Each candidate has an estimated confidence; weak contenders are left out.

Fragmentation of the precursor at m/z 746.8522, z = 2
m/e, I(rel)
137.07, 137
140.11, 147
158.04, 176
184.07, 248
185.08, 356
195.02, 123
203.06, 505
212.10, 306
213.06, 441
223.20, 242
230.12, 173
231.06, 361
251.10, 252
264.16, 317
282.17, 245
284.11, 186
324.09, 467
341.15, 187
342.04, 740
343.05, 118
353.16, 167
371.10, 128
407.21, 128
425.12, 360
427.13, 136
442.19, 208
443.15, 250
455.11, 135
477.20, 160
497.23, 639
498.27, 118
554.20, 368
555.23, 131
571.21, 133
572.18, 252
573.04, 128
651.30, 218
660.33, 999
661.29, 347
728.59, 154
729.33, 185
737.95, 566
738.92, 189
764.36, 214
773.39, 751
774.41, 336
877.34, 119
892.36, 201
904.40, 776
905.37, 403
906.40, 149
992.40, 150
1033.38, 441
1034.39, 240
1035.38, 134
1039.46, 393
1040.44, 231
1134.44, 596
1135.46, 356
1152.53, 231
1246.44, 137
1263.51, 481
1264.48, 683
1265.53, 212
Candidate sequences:
1) QTETEMLYGSAPR(+10)	99%
Mods: a heavy SILAC label on R13 | Calculated monoisotopic mass: 1491.6903 Da | Error: -0.3 ppm | Share of listed intensity explained: 57% | Taxon: Homo sapiens | Observed mass: 1491.690 Da | Order not fixed by the main ion series: Q1-T2, G9-S10
Fragment matches: [(185.08, "y1"), (212.10, "b2-18"), (213.06, "b2-17"), (230.12, "b2"), (264.16, "y2-18"), (282.17, "y2"), (341.15, "b3-18"), (342.04, "b3-17"), (353.16, "y3"), (442.19, "b4-18"), (443.15, "b4-17"), (497.23, "y5"), (498.27, "y5 isotope"), (571.21, "b5-18"), (572.18, "b5-17"), (573.04, "b5-17 isotope"), (660.33, "y6"), (661.29, "y6 isotope"), (737.95, "precursor-18^2+"), (773.39, "y7"), (774.41, "y7 isotope"), (904.40, "y8"), (905.37, "y8 isotope"), (1033.38, "y9"), (1034.39, "y9 isotope"), (1134.44, "y10"), (1135.46, "y10 isotope"), (1263.51, "y11")]

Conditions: Species: Homo sapiens. Instrument used: Orbitrap Fusion. Expect fragment mass errors of up to 0.5 m/z.